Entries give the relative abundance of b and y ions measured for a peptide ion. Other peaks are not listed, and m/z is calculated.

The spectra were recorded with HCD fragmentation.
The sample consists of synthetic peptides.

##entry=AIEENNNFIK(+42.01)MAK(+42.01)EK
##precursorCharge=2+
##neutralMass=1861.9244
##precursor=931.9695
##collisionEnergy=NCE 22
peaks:
147.11/13% y1
185.13/21% b2
276.16/18% y2
314.17/12% b3
443.21/13% b4
446.26/49% y3
517.30/61% y4
557.26/5% b5
648.34/78% y5
671.30/12% b6
710.87/5% y11²⁺
775.39/21% y12²⁺
785.34/5% b7
818.44/100% y6
839.91/53% y13²⁺
896.45/3% y14²⁺
1045.49/23% b9
1078.60/43% y8
1192.64/31% y9
1215.60/20% b10
1306.68/31% y10
1346.64/14% b11
1417.68/10% b12
1420.73/35% y11
1549.77/17% y12
1587.78/4% b13
1678.81/5% y13

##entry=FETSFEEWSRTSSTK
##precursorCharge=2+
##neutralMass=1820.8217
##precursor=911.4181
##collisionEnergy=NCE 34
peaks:
147.11/49% y1
248.16/19% y2
277.12/100% b2
335.19/19% y3
378.17/17% b3
422.22/18% y4
679.32/18% y11²⁺
722.84/23% y12²⁺
766.41/42% y7
773.36/38% y13²⁺
837.88/21% y14²⁺
952.48/54% y8
1081.53/64% y9
1210.57/52% y10
1357.64/34% y11
1545.72/38% y13

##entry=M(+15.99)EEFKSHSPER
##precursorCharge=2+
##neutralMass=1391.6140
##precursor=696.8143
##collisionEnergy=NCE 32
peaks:
175.12/27% y1
277.09/35% b2
401.21/42% y3
406.13/48% b3
420.72/11% y7²⁺
488.25/43% y4
494.25/31% y8²⁺
553.20/8% b4
558.78/38% y9²⁺
623.30/9% y10²⁺
625.31/49% y5
712.34/100% y6
768.32/6% b6
840.43/42% y7
905.38/7% b7
987.50/39% y8
992.41/9% b8
1116.54/20% y9
1218.51/7% b10
1245.59/6% y10

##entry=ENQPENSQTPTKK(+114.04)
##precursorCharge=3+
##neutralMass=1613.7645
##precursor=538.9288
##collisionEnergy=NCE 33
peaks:
244.09/15% b2
261.16/14% y1
294.18/20% y4²⁺
344.70/4% y5²⁺
372.15/14% b3
389.25/17% y2
490.30/11% y3
587.35/100% y4
598.25/5% b5
622.32/36% y10²⁺
688.40/37% y5
712.29/7% b6
816.46/3% y6
903.49/5% y7
927.38/2% b8
1017.53/7% y8

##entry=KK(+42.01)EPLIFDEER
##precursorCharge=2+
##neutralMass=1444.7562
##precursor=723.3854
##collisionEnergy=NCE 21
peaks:
175.12/11% y1
299.21/36% b2
304.16/18% y2
428.25/45% b3
433.20/25% y3
509.76/6% y8²⁺
548.23/4% y4
574.29/1% y9²⁺
638.39/5% b5
659.34/57% y10²⁺
695.30/22% y5
751.47/15% b6
808.38/7% y6
1013.57/19% b8
1018.52/100% y8
1142.61/17% b9
1147.56/56% y9
1271.65/6% b10
1317.67/45% y10

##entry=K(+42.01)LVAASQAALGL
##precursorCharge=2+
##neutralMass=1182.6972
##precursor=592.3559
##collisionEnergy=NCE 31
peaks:
132.10/10% y1
189.12/28% y2
284.20/10% b2
302.21/14% y3
306.69/4% b6²⁺
370.72/47% b7²⁺
383.27/12% b3
406.24/100% b8²⁺
441.76/16% b9²⁺
454.30/7% b4
525.34/21% b5
612.37/7% b6
740.43/31% b7
811.47/29% b8
882.50/30% b9

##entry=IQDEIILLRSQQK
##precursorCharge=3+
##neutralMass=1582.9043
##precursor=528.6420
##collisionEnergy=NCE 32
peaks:
147.11/11% y1
242.15/19% b2
275.17/4% y2
357.18/3% b3
380.23/2% y6²⁺
403.23/1% y3
436.77/10% y7²⁺
486.22/5% b4
490.26/5% y4
493.31/22% y8²⁺
549.85/19% y9²⁺
599.30/3% b5
614.37/20% y10²⁺
646.36/13% y5
671.89/100% y11²⁺
712.39/2% b6
735.92/44% y12²⁺
759.45/20% y6
872.53/34% y7
985.62/27% y8
1098.70/5% y9
1227.74/2% y10

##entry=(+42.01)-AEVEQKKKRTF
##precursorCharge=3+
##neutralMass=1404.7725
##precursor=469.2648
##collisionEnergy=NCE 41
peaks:
166.09/5% y1
243.10/15% b2
267.13/9% y2
276.17/4% y4²⁺
340.22/3% y5²⁺
404.26/24% y6²⁺
423.24/41% y3
468.29/12% y7²⁺
532.81/28% y8²⁺
551.33/87% y4
582.35/26% y9²⁺
646.87/14% y10²⁺
679.42/100% y5
807.52/51% y6
935.58/25% y7
1064.62/17% y8

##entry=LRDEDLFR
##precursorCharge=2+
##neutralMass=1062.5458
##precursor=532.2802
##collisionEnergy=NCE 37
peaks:
175.12/55% y1
270.19/9% b2
315.15/2% b5²⁺
322.19/7% y2
385.22/9% b3
435.27/61% y3
475.74/7% y7²⁺
514.26/9% b4
550.30/11% y4
629.29/100% b5
679.34/16% y5
742.37/30% b6
794.37/41% y6
889.44/11% b7

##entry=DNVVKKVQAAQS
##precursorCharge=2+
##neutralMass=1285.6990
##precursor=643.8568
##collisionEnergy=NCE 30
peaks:
230.08/100% b2
234.11/37% y2
329.15/73% b3
428.21/22% b4
529.32/15% y10²⁺
586.34/20% y11²⁺
591.34/28% b11²⁺
731.40/20% y7
783.47/19% b7
859.50/32% y8
911.53/13% b8
958.57/29% y9
1053.61/16% b10

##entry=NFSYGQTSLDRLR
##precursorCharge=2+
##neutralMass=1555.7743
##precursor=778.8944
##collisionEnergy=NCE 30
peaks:
175.12/53% y1
262.12/66% b2
288.20/19% y2
349.15/21% b3
444.30/100% y3
494.78/3% y8²⁺
523.29/3% y9²⁺
604.82/13% y10²⁺
648.34/26% y11²⁺
697.29/3% b6
721.87/17% y12²⁺
759.45/3% y6
798.34/4% b7
860.49/4% y7
1045.57/13% y9
1113.48/13% b10
1208.64/3% y10
1269.59/4% b11
1295.67/7% y11
1382.67/12% b12

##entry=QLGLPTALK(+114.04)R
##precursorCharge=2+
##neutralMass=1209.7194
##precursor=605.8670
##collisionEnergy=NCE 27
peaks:
175.12/2% y1
242.15/13% b2
299.17/12% b3
400.24/27% y6²⁺
412.26/10% b4
417.26/2% y2
456.78/2% y7²⁺
485.30/1% y8²⁺
518.81/1% b9²⁺
530.34/3% y3
601.38/5% y4
702.43/3% y5
799.48/100% y6
912.56/3% y7
969.58/26% y8
1082.67/1% y9

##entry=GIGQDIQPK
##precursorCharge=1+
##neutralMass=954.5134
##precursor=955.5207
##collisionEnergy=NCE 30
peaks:
147.11/8% y1
171.11/19% b2
244.17/100% y2
356.19/18% b4
372.22/52% y3
471.22/60% b5
485.31/48% y4
584.30/66% b6
600.34/24% y5
712.36/65% b7
785.42/42% y7

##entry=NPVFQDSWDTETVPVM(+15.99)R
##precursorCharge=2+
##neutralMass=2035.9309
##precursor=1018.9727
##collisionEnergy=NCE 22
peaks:
175.12/2% y1
212.10/3% b2
311.17/13% b3
322.15/2% y2
458.24/7% b4
518.28/100% y4
586.30/5% b5
617.34/5% y5
701.33/5% b6
718.39/5% y6
788.36/3% b7
847.43/3% y7
948.48/3% y8
961.95/5% y16²⁺
974.44/2% b8
1063.51/7% y9
1089.46/3% b9
1249.59/3% y10
1319.55/3% b11
1336.62/3% y11
1420.60/2% b12
1451.65/5% y12
1519.67/16% b13
1579.71/5% y13
1726.77/5% y14